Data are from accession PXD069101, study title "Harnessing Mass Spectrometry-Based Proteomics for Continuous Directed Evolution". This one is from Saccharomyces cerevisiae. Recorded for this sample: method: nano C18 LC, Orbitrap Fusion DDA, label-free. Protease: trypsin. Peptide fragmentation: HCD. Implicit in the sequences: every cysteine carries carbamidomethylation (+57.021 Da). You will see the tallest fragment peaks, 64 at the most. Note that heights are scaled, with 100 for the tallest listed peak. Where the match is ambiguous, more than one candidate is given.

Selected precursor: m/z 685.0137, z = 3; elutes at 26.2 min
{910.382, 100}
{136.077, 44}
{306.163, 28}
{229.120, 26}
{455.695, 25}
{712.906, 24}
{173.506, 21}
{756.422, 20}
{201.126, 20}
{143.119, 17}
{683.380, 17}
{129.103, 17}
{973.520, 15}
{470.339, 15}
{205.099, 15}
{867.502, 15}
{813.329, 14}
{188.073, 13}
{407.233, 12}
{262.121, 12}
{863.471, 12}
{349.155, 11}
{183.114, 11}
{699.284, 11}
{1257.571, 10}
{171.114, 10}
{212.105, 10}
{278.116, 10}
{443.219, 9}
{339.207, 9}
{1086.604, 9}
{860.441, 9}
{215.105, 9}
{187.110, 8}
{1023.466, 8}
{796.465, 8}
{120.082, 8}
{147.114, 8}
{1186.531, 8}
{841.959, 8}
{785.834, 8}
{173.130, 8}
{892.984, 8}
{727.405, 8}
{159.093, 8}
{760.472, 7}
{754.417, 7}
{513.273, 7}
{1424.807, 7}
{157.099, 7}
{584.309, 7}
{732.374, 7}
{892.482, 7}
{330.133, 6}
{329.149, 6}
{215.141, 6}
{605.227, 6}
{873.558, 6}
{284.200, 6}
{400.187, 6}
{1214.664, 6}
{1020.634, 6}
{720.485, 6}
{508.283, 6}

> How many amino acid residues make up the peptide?
18 residues.

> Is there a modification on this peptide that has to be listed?
No, nothing to report.

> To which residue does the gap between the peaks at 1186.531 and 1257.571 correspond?
Delta = 71.040; match: alanine (A) (residue mass 71.037).

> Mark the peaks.
y7 = 910.382; imm. Y = 136.077; y2 = 306.163; y7 2+ = 455.695; a2 = 143.119; b7 = 683.380; b9 = 867.502; y6 = 813.329; y5 = 699.284; y10 = 1257.571; b2 = 171.114; y8 = 1023.466; b8 = 796.465; y9 = 1186.531; int(AEQ) = 329.149; int(PNYDD) = 605.227; b3 = 284.200; int(AEQA) = 400.187

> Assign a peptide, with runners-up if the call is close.
AVIAEQAIAYLPNYDDMR
Confidence: 0.99